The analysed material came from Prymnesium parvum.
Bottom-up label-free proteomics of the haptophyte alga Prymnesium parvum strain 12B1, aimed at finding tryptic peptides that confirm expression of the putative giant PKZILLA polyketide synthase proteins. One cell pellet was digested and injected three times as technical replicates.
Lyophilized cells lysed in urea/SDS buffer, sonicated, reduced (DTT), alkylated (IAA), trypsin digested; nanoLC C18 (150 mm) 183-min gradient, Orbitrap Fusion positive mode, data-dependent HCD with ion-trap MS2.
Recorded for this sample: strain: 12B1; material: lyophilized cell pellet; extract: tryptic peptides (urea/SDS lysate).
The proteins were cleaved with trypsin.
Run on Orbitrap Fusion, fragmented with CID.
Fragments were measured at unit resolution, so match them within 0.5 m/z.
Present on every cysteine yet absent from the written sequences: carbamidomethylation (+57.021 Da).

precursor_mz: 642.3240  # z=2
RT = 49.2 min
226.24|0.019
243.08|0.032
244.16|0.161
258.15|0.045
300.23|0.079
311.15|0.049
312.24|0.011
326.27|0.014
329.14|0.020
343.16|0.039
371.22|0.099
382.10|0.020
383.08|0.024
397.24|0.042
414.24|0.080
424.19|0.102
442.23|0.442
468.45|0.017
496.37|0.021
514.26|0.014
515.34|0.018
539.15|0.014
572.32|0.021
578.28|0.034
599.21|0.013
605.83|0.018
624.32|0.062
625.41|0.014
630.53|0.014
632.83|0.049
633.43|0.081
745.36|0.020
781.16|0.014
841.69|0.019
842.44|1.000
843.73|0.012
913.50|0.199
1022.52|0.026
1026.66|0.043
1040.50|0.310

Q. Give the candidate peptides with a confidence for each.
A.
1) AGELAPDDTAVPK	99%

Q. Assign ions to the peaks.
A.
244.16: y2
258.15: b3
371.22: b4
397.24: y4-NH3
424.19: b5-H2O
442.23: b5
515.34: y5
578.28: y11++
633.43: parent-H2O++
745.36: y7
842.44: y8
913.50: y9
1022.52: b11-H2O
1026.66: y10
1040.50: b11

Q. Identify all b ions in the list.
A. b3, b4, b5 and b11.

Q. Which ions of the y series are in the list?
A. y2, y5, y7, y8, y9, y10 and y11.

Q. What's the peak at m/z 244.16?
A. m/z 244.16 is labelled y2, which refers to the last 2 residues (PK), charge 1+.

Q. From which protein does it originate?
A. Uncharacterized protein (AB1Y20_018625, A0AB34JNS2), residues 674 to 686.